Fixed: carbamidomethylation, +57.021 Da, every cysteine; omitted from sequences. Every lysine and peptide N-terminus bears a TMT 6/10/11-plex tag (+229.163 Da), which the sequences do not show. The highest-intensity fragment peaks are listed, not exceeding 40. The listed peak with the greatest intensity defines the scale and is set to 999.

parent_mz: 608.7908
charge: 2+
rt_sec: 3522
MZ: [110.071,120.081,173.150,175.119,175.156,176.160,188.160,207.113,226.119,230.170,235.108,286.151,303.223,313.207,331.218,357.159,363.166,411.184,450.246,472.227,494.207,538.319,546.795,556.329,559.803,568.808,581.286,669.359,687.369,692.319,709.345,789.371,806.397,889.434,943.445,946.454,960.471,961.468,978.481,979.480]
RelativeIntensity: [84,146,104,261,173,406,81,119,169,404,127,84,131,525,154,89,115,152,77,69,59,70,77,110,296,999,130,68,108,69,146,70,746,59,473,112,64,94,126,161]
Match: T[Phospho]PQMFQR
Confidence: high, 99%
Next best: none close
PTMs: phosphorylation on T1 | Elemental formula: C47[13C]4H83N13[15N]O16PS | Precursor error: -0.3 ppm | Share of listed intensity explained: 37% | Cleavages seen: 5 of 6 | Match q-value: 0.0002 | Source protein: Inner membrane complex protein 1g, putative (PF3D7_0525800, Q8I3K7) | Organism: Plasmodium falciparum | Precursor neutral mass: 1215.567 Da | Order not fixed by the main ion series: F5-Q6
Matched peaks:
y6: 806.40
cleaved tag: 230.17
p-H3PO4²⁺: 559.80
y1: 175.12
b1: 411.18
imm F: 120.08
y5: 709.35
y4: 581.29
int(PQM): 357.16
y2-NH3: 286.15
y3: 450.25
b3-H3PO4: 538.32
y6-NH3: 789.37
y5-NH3: 692.32
b4-H3PO4: 669.36

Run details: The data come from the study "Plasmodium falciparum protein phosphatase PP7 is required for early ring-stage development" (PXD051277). Species: Plasmodium falciparum 3D7. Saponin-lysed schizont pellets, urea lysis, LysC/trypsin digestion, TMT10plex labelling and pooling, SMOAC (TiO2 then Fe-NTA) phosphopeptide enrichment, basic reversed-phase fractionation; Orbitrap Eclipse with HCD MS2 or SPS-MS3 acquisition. Experimental condition: strain: 3D7 DiCre PP7-HA:loxP; material: schizonts (saponin-lysed parasite pellet); medium: RPMI 1640 with Albumax II in human erythrocytes; extract: SMOAC phosphopeptide enrichment, basic reversed-phase fractionation; tmt channels: vehicle (DMSO) vs rapamycin-induced PP7 disruption, 5 each; fraction: fraction 4. The digesting enzyme was trypsin. Instrument: Orbitrap Eclipse; fragmentation: HCD.